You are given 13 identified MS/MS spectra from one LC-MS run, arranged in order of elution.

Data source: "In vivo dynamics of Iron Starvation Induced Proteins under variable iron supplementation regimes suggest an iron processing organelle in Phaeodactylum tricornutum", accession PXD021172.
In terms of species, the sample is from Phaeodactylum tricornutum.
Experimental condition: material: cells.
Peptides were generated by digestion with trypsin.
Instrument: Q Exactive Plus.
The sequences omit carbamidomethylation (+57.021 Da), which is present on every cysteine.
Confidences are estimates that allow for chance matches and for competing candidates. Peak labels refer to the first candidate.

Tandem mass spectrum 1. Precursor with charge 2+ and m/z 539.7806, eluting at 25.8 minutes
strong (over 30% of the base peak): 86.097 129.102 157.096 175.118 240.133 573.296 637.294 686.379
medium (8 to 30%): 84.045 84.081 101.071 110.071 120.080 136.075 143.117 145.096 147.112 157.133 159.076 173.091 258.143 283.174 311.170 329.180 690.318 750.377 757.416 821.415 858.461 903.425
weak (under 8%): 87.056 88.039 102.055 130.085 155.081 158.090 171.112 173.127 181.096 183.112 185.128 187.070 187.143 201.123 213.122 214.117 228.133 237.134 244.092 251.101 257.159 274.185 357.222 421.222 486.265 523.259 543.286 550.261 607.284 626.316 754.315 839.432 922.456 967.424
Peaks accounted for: 175.118 (y1 +R) | 274.185 (y2 +V) | 421.222 (y3 +M[Oxidation]) | 550.261 (y4 +E) | 637.294 (y5 +S) | 750.377 (y6 +I) | 821.415 (y7 +A) | 922.456 (y8 +T) | 157.096 (b2 +GV) | 258.143 (b3 +T) | 329.180 (b4 +A) | 158.090 (y1-17) | 257.159 (y2-17) | 357.222 (y3-64) | 486.265 (y4-64) | 573.296 (y5-64) | 686.379 (y6-64) | 757.416 (y7-64) | 858.461 (y8-64) | 240.133 (b3-18) | 311.170 (b4-18) | 129.102 (a2) | 145.096 (internal TA-28) | 155.081 (internal TA-18) | 157.133 (internal AI-28) | 173.091 (internal TA) | 173.127 (internal VT-28) | 183.112 (internal VT-18) | 185.128 (internal AI) | 201.123 (internal VT) | 84.045 (imm(E-18)) | 86.097 (imm(L/I)) | 102.055 (imm(E))
Possible peptides:
* GVTAISEM[Oxidation]VR | 99%
Formula: C44H79N13O16S
Theoretical neutral mass: 1077.5488 Da
Precursor mass error: -2.0 ppm
Precursor neutral mass: 1077.547 Da
Order not fixed by the main ion series: G1-V2
Probable second peptide in the scan: IGGVM[Oxidation]IM[Oxidation]GDR (2+), giving 171.112 (b2) | 228.133 (b3) | 607.284 (y5) | 754.315 (y6) | 967.424 (y9)

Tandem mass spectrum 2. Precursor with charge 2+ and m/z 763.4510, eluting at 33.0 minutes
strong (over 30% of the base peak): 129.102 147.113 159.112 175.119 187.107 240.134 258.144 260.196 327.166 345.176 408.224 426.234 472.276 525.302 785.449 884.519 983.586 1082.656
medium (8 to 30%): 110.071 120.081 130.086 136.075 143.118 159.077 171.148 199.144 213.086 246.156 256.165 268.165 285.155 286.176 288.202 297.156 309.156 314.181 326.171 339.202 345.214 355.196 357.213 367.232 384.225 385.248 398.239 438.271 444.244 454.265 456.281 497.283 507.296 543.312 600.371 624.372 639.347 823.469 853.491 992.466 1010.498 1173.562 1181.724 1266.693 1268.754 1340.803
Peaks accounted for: 147.113 (y1 +K) | 260.196 (y2 +I) | 472.276 (y4 +PD) | 600.371 (y5 +K) | 785.449 (y7 +GQ) | 884.519 (y8 +V) | 983.586 (y9 +V) | 1082.656 (y10 +V) | 1181.724 (y11 +V) | 1268.754 (y12 +S) | 187.107 (b2 +SV) | 258.144 (b3 +A) | 345.176 (b4 +S) | 444.244 (b5 +V) | 543.312 (b6 +V) | 1266.693 (b13) | 129.102 (y1-18) | 130.086 (y1-17) | 357.213 (y3-18) | 454.265 (y4-18) | 384.225 (y7-18^2+) | 240.134 (b3-18) | 327.166 (b4-18) | 426.234 (b5-18) | 525.302 (b6-18) | 624.372 (b7-18) | 159.112 (a2) | 159.077 (internal AS) | 171.148 (internal VV-28) | 199.144 (internal VV) | 213.086 (internal PD) | 256.165 (internal VVG) | 268.165 (internal SVV-18) | 285.155 (internal VGQ) | 286.176 (internal SVV) | 314.181 (internal GQK) | 326.171 (internal PDI)
Possible peptides:
* SVASVVVVGQKPDIK | 99%
Formula: C68H120N18O21
Theoretical neutral mass: 1524.8875 Da
Precursor mass error: -0.1 ppm
Precursor neutral mass: 1524.887 Da
Order not fixed by the main ion series: S1-V2, G9-Q10, P12-D13

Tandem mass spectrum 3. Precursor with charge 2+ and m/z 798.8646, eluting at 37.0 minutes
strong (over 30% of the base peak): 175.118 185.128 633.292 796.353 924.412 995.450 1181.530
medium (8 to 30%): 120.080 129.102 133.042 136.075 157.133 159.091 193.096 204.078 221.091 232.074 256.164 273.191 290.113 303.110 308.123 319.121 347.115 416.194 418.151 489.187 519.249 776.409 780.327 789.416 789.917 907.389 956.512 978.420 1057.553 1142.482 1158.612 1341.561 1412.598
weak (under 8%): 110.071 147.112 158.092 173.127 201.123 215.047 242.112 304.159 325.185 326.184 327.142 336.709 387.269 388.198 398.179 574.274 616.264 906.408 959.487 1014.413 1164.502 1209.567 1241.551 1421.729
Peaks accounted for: 175.118 (y1 +R) | 304.159 (y2 +E) | 519.249 (y4 +SQ) | 633.292 (y5 +N) | 796.353 (y6 +Y) | 924.412 (y7 +Q) | 995.450 (y8 +A) | 1181.530 (y9 +W) | 1341.561 (y10 +C) | 1412.598 (y11 +A) | 185.128 (b2 +LA) | 256.164 (b3 +A) | 416.194 (b4 +C) | 158.092 (y1-17) | 616.264 (y5-17) | 906.408 (y7-18) | 907.389 (y7-17) | 978.420 (y8-17) | 1164.502 (y9-17) | 398.179 (b4-18) | 157.133 (a2) | 388.198 (a4) | 204.078 (internal AC-28) | 232.074 (internal AC) | 303.110 (internal AAC) | 319.121 (internal CW-28) | 347.115 (internal CW) | 418.151 (internal ACW) | 489.187 (internal AACW) | 133.042 (imm(C(cam))) | 136.075 (imm(Y)) | 159.091 (imm(W))
Possible peptides:
* LAACWAQYNSQER | 99%
Formula: C68H101N21O22S
Theoretical neutral mass: 1595.7151 Da
Precursor mass error: -0.3 ppm
Precursor neutral mass: 1595.715 Da
Order not fixed by the main ion series: L1-A2, S10-Q11
Probable second peptide in the scan: GYSLTTTAEREIVR (2+), giving 221.091 (b2) | 308.123 (b3) | 387.269 (y3) | 1209.567 (b11) | 1421.729 (b13)

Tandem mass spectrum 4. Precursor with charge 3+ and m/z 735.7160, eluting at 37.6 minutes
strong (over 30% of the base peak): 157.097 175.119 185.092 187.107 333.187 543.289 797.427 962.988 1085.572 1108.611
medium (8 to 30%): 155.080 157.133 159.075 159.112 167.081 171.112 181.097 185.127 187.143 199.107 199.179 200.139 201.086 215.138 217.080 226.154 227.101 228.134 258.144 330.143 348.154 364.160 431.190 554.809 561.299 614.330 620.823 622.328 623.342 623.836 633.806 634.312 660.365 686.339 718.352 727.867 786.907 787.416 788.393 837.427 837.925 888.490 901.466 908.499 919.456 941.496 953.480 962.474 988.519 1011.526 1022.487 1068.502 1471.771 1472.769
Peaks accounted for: 175.119 (y1 +R) | 333.187 (y3 +AS) | 561.299 (y5 +LD) | 660.365 (y6 +V) | 797.427 (y7 +H) | 1108.611 (y10 +PTI) | 554.809 (y10^2+) | 623.342 (y11^2+ +H) | 1471.771 (y13 +PE) | 786.907 (y14^2+ +T) | 837.427 (y15^2+ +T) | 962.474 (y17^2+ +SY) | 185.127 (b2 +IA) | 431.190 (y4-17) | 543.289 (y5-18) | 614.330 (y11-18^2+) | 727.867 (y13-17^2+) | 953.480 (y17-18^2+) | 157.133 (a2) | 330.143 (internal PSY-18) | 348.154 (internal PSY) | 364.160 (internal PEH) | 837.925 (y15^2+ isotope) | 1472.769 (y13 isotope)
Possible peptides:
* IAPSYTTPEHPTIHVLDASR | 99%
Formula: C98H153N27O31
Theoretical neutral mass: 2204.1226 Da
Precursor mass error: +1.6 ppm
Precursor neutral mass: 2204.126 Da
Order not fixed by the main ion series: I1-A2, S4-Y5, P8-E9, P11-I13, L16-D17, A18-S19

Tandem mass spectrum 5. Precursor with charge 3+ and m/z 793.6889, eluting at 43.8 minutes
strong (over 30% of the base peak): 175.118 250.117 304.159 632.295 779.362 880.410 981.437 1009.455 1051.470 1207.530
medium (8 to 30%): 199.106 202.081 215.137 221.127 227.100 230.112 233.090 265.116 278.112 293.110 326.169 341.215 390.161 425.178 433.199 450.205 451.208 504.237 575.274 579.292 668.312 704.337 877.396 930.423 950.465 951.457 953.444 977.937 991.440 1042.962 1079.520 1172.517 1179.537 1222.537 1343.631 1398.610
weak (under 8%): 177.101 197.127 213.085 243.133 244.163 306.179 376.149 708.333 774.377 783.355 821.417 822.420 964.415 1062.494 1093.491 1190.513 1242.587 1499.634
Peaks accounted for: 175.118 (y1 +R) | 304.159 (y2 +E) | 433.199 (y3 +E) | 504.237 (y4 +A) | 575.274 (y5 +A) | 632.295 (y6 +G) | 779.362 (y7 +F) | 880.410 (y8 +T) | 1009.455 (y9 +E) | 1172.517 (y10 +Y) | 1398.610 (y12 +PE) | 977.937 (y17^2+) | 1051.470 (y18^2+ +F) | 278.112 (b2 +NY) | 425.178 (b3 +F) | 668.312 (b5 +SR) | 981.437 (b8 +PSE) | 1207.530 (b10 +PE) | 1499.634 (b12 +YE) | 991.440 (y9-18) | 1042.962 (y18-17^2+) | 964.415 (b8-17) | 1190.513 (b10-17) | 250.117 (a2) | 953.444 (a8) | 1179.537 (a10) | 199.106 (internal EP-28) | 227.100 (internal EP) | 265.116 (internal EY-28) | 293.110 (internal EY) | 390.161 (internal PEY)
Possible peptides:
* NYFSRPSEPEYETFGAAEER | 99%
Formula: C105H147N27O37
Theoretical neutral mass: 2378.0451 Da
Precursor mass error: -0.1 ppm
Precursor neutral mass: 2378.045 Da
Order not fixed by the main ion series: N1-Y2, S4-R5, P6-E8, P9-E10

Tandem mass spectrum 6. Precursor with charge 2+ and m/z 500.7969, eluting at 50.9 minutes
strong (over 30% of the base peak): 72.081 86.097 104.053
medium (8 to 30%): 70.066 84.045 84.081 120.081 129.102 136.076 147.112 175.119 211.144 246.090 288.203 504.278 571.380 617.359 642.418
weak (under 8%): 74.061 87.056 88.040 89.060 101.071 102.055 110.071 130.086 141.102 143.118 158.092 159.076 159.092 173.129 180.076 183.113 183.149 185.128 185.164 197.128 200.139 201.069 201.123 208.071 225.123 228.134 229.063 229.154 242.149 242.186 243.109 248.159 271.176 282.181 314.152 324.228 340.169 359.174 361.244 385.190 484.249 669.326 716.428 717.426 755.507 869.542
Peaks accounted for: 147.112 (y1 +K) | 248.159 (y2 +T) | 361.244 (y3 +L) | 571.380 (y5 +PL) | 642.418 (y6 +A) | 755.507 (y7 +L) | 869.542 (y8 +N) | 246.090 (b2 +MN) | 359.174 (b3 +L) | 129.102 (y1-18) | 130.086 (y1-17) | 229.154 (y4-17^2+) | 229.063 (b2-17) | 183.149 (internal PL-28) | 185.128 (internal LA) | 200.139 (internal NL-28) | 211.144 (internal PL) | 228.134 (internal NL) | 282.181 (internal LAP) | 324.228 (internal PLL) | 70.066 (imm(P)) | 74.061 (imm(T)) | 84.081 (imm(K-17)) | 86.097 (imm(L/I)) | 87.056 (imm(N)) | 104.053 (imm(M))
Possible peptides:
* MNLAPLLTK | 99%
Formula: C45H81N11O12S
Theoretical neutral mass: 999.5787 Da
Precursor mass error: +0.6 ppm
Precursor neutral mass: 999.579 Da
Order not fixed by the main ion series: P5-L6
Probable second peptide in the scan: QLNQANLVISEIR (3+), giving 175.119 (y1) | 242.149 (b2) | 288.203 (y2) | 484.249 (b4) | 504.278 (y4) | 617.359 (y5) | 669.326 (b6) | 716.428 (y6)

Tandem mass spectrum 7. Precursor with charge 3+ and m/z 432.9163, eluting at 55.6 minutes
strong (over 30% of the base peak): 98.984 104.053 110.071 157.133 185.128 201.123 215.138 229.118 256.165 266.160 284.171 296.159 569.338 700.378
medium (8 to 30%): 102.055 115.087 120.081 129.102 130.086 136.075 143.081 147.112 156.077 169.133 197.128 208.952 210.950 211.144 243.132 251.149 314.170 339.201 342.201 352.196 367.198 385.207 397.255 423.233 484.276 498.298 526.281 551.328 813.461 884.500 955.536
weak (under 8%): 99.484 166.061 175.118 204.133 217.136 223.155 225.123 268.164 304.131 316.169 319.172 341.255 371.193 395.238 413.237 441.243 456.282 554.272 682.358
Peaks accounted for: 147.112 (y1 +K) | 284.171 (y2 +H) | 397.255 (y3 +L) | 498.298 (y4 +T) | 569.338 (y5 +A) | 700.378 (y6 +M) | 813.461 (y7 +L) | 884.500 (y8 +A) | 955.536 (y9 +A) | 229.118 (b2 +VE) | 342.201 (b3 +L) | 413.237 (b4 +A) | 484.276 (b5 +A) | 129.102 (y1-18) | 130.086 (y1-17) | 266.160 (y2-18) | 551.328 (y5-18) | 201.123 (a2) | 456.282 (a5) | 115.087 (internal AA-28) | 143.081 (internal AA) | 157.133 (internal LA-28) | 185.128 (internal LA) | 197.128 (internal TL-18) | 215.138 (internal TL) | 223.155 (internal LH-28) | 225.123 (internal EL-18) | 243.132 (internal EL) | 251.149 (internal LH) | 256.165 (internal LAA) | 296.159 (internal ELA-18) | 304.131 (internal MAT) | 314.170 (internal ELA) | 316.169 (internal ALM) | 352.196 (internal TLH) | 385.207 (internal ELAA) | 423.233 (internal ATLH) | 102.055 (imm(E)) | 104.053 (imm(M)) | 110.071 (imm(H))
Possible peptides:
* VELAALMATLHK | 99%
Formula: C58H101N15O16S
Theoretical neutral mass: 1295.7271 Da
Precursor mass error: -0.1 ppm
Precursor neutral mass: 1295.727 Da
Order not fixed by the main ion series: V1-E2

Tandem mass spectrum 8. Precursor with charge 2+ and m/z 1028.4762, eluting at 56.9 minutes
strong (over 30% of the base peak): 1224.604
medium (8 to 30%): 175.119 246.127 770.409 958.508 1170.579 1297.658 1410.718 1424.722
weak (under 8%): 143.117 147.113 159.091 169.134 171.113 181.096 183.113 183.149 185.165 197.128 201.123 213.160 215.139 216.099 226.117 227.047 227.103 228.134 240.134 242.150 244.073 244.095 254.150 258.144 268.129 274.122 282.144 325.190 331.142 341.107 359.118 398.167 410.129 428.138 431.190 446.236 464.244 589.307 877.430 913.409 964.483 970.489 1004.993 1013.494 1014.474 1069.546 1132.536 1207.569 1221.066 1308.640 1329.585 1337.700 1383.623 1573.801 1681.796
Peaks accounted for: 175.119 (y1 +R) | 913.409 (y7) | 1014.474 (y8 +T) | 1224.604 (y10 +PI) | 1337.700 (y11 +I) | 1424.722 (y12 +S) | 244.095 (b2 +EN) | 359.118 (b3 +D) | 1207.569 (y10-17) | 341.107 (b3-18) | 216.099 (a2) | 183.113 (internal IS-18) | 197.128 (internal IT-18) | 201.123 (internal IS) | 215.139 (internal IT) | 246.127 (internal CI-28) | 274.122 (internal CI)
Possible peptides:
* ENDCISIPITSYQCSIR | 99%
Formula: C85H138N24O31S2
Theoretical neutral mass: 2054.9401 Da
Precursor mass error: -1.1 ppm
Precursor neutral mass: 2054.938 Da
Order not fixed by the main ion series: E1-N2, C4-I5, P8-I9, S11-I16
Probable second peptide in the scan: VLAEAYLDINGQPINPSSR (2+), giving 213.160 (b2) | 446.236 (y4) | 1069.546 (y10) | 1297.658 (y12) | 1573.801 (y14)

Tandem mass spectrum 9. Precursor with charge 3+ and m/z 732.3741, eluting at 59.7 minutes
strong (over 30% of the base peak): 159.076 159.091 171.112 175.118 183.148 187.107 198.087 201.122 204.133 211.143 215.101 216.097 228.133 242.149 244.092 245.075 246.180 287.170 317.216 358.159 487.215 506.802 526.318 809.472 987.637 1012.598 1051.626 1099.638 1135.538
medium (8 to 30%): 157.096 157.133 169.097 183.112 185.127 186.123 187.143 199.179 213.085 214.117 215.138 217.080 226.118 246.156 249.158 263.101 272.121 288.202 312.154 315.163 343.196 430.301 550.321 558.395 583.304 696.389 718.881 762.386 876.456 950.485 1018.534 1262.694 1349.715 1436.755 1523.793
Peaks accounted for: 204.133 (y2 +GK) | 317.216 (y3 +I) | 430.301 (y4 +I) | 558.395 (y5 +K) | 1012.598 (y9) | 506.802 (y9^2+) | 1099.638 (y10 +S) | 550.321 (y10^2+) | 1262.694 (y11 +Y) | 1349.715 (y12 +S) | 1436.755 (y13 +S) | 718.881 (y13^2+) | 1523.793 (y14 +S) | 159.076 (b2 +AS) | 216.097 (b3 +G) | 315.163 (b4 +V) | 186.123 (y2-18) | 187.107 (y2-17) | 198.087 (b3-18) | 287.170 (a4) | 272.121 (internal GVD) | 358.159 (internal DEL) | 583.304 (internal PDLEK) | 696.389 (internal PDLEKI)
Possible peptides:
* ASGVDELSSSYSPDLEKIIGK | 99%
Formula: C95H155N23O36
Theoretical neutral mass: 2194.1005 Da
Precursor mass error: -0.0 ppm
Precursor neutral mass: 2194.100 Da
Order not fixed by the main ion series: A1-S2, D5-L7, P13-E16, G20-K21

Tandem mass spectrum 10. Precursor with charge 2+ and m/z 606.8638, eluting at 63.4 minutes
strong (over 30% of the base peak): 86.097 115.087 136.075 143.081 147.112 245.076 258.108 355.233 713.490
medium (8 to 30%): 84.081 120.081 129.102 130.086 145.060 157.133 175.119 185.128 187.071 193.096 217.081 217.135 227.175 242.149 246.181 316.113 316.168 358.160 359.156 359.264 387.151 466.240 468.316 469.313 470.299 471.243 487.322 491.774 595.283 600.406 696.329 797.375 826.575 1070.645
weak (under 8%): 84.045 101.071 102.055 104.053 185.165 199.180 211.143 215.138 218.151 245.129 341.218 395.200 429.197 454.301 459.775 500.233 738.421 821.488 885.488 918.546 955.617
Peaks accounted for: 147.112 (y1 +K) | 246.181 (y2 +V) | 359.264 (y3 +L) | 487.322 (y4 +Q) | 600.406 (y5 +I) | 713.490 (y6 +L) | 826.575 (y7 +I) | 955.617 (y8 +E) | 1070.645 (y9 +D) | 143.081 (b2 +AA) | 258.108 (b3 +D) | 387.151 (b4 +E) | 500.233 (b5 +I) | 129.102 (y1-18) | 130.086 (y1-17) | 469.313 (y4-18) | 470.299 (y4-17) | 115.087 (a2) | 359.156 (a4) | 187.071 (internal AD) | 199.180 (internal IL-28) | 217.081 (internal DE-28) | 227.175 (internal IL) | 242.149 (internal IQ) | 245.076 (internal DE) | 316.113 (internal ADE) | 341.218 (internal QLV) | 355.233 (internal LIQ) | 358.160 (internal DEI) | 429.197 (internal ADEI) | 454.301 (internal IQLV) | 468.316 (internal ILIQ) | 471.243 (internal DEIL) | 84.045 (imm(E-18)) | 84.081 (imm(K-17)) | 86.097 (imm(L/I)) | 101.071 (imm(Q)) | 102.055 (imm(E))
Possible peptides:
* AADEILIQLVK | 99%
Formula: C55H97N13O17
Theoretical neutral mass: 1211.7125 Da
Precursor mass error: +0.4 ppm
Precursor neutral mass: 1211.713 Da
Order not fixed by the main ion series: none
Probable second peptide in the scan: IAM[Oxidation]LAVAGYLTTEAGYR (3+), giving 175.119 (y1) | 185.128 (b2) | 395.200 (y3) | 466.240 (y4) | 595.283 (y5) | 696.329 (y6) | 797.375 (y7)

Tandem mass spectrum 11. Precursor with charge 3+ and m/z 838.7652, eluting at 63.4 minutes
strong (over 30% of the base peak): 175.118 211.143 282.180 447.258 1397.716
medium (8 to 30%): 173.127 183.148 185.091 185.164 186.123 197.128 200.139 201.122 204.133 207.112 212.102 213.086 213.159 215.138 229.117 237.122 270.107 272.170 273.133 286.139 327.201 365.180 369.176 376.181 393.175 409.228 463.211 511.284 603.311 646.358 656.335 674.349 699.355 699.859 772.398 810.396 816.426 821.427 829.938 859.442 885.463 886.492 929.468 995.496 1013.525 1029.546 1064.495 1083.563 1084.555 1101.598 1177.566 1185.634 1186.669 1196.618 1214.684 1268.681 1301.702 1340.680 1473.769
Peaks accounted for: 175.118 (y1 +R) | 272.170 (y2 +P) | 409.228 (y3 +H) | 772.398 (y6 +YSI) | 859.442 (y7 +S) | 1029.546 (y9 +GL) | 1185.634 (y11 +GV) | 1397.716 (y13 +PD) | 699.355 (y13^2+) | 213.159 (b2 +IV) | 327.201 (b3 +N) | 1196.618 (b11-18) | 185.164 (a2) | 270.107 (internal PDG) | 286.139 (internal GEV) | 369.176 (internal VPDG) | 699.859 (y13^2+ isotope)
Possible peptides:
* IVNWGYGEVVPDGVGLSYSIHPR | 90%
Formula: C116H172N30O33
Theoretical neutral mass: 2513.2703 Da
Precursor mass error: +1.4 ppm
Precursor neutral mass: 2513.274 Da
Order not fixed by the main ion series: I1-V2, W4-V10, P11-D12, G13-V14, G15-L16, Y18-I20

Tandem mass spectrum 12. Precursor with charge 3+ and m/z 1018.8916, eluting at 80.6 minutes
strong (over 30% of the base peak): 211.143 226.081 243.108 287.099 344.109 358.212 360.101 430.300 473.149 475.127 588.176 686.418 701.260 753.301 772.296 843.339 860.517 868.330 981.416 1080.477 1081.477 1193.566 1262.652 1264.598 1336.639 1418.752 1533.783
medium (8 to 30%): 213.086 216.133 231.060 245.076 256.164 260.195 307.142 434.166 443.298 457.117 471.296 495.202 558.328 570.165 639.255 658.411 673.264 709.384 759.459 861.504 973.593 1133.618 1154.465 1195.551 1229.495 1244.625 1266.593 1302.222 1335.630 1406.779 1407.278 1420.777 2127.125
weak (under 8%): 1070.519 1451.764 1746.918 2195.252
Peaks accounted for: 260.195 (y2 +LK) | 430.300 (y4 +GI) | 658.411 (y6 +LD) | 759.459 (y7 +T) | 860.517 (y8 +T) | 973.593 (y9 +I) | 1133.618 (y10 +C) | 1262.652 (y11 +E) | 1418.752 (y13 +GV) | 1533.783 (y14 +D) | 2127.125 (y20) | 1406.779 (y26^2+) | 243.108 (b3 +NGA) | 226.081 (b3-17) | 358.212 (internal PLF) | 471.296 (internal PLFI) | 558.328 (internal PLFIS) | 686.418 (internal PLFISK) | 1407.278 (y26^2+ isotope)
Possible peptides:
* NGAPLFISKPGILNVDGVECITTLDGILK | 90%
Formula: C137H228N34O42S
Theoretical neutral mass: 3053.6471 Da
Precursor mass error: +1.9 ppm
Precursor neutral mass: 3053.653 Da
Order not fixed by the main ion series: N1-A3, P4-K9, P10-V15, G17-V18, L24-D25, G26-I27, L28-K29

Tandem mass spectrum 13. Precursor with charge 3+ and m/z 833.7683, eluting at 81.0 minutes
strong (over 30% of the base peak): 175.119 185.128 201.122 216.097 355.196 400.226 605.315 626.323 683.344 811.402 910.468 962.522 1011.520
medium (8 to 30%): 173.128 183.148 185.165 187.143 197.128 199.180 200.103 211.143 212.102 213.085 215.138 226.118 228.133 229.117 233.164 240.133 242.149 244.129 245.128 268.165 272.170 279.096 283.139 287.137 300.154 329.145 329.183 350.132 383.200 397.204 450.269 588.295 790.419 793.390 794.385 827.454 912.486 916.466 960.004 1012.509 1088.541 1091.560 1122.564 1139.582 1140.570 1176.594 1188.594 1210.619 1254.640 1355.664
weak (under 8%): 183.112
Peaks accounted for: 175.119 (y1 +R) | 400.226 (y3 +PQ) | 626.323 (y5 +PE) | 683.344 (y6 +G) | 811.402 (y7 +Q) | 910.468 (y8 +V) | 1011.520 (y9 +T) | 1139.582 (y10 +Q) | 1210.619 (y11 +A) | 827.454 (b8) | 1176.594 (b11 +YDA) | 383.200 (y3-17) | 793.390 (y7-18) | 794.385 (y7-17) | 397.204 (y7-18^2+) | 1122.564 (y10-17) | 268.165 (b3-18) | 355.196 (b4-18) | 1088.541 (b10-17) | 173.128 (internal IS-28) | 183.112 (internal IS-18) | 185.128 (internal AL) | 187.143 (internal TI-28) | 197.128 (internal TI-18) | 200.103 (internal AQ) | 201.122 (internal IS) | 215.138 (internal TI) | 226.118 (internal PQ) | 228.133 (internal VQ) | 242.149 (internal IQ) | 279.096 (internal YD) | 283.139 (internal QGP) | 300.154 (internal DAL) | 329.183 (internal SIQ) | 350.132 (internal YDA)
Possible peptides:
* ATISIQNVYDALAQTVQGPEPQR | 98%
Formula: C108H175N31O37
Theoretical neutral mass: 2498.2765 Da
Precursor mass error: +2.6 ppm
Precursor neutral mass: 2498.283 Da
Order not fixed by the main ion series: A1-V8, Y9-A11, P19-E20, P21-Q22